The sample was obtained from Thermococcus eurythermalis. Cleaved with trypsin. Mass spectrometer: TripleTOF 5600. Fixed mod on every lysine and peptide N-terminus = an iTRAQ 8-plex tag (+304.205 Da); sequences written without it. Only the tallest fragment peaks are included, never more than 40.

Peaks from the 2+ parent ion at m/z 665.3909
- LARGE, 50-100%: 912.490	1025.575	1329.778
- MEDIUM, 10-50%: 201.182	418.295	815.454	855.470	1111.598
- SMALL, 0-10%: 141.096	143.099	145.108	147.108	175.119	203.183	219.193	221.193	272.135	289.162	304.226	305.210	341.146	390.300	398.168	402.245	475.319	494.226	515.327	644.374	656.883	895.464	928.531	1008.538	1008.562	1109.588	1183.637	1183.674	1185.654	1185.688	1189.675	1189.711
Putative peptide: LGPNEILNR
Match confidence: secure
Competing matches: none
PTMs: only the fixed ones
Formula: C51[13C]7H100N17[15N]O17
Calculated mass: 1328.7719 Da
Intensity explained: 61%
Bonds covered: 7 of 8
Protein: Elongation factor 2 (fusA, A0A097QW53)
Position in protein: 159-167
Organism: Thermococcus eurythermalis
Precursor neutral mass: 1328.767 Da
Residues the ladder does not order: P3-N4
Assigned peaks: 175.119 -> y1, 272.135 -> y2-NH3, 289.162 -> y2, 305.210 -> tag ion, 341.146 -> internal PNE, 390.300 -> a1, 398.168 -> internal GPNE, 402.245 -> y3, 418.295 -> b1, 475.319 -> b2, 515.327 -> y4, 644.374 -> y5, 656.883 -> parent-NH3(2+), 815.454 -> b5, 855.470 -> y7, 895.464 -> y8-NH3, 912.490 -> y8, 928.531 -> b6, 1329.778 -> parent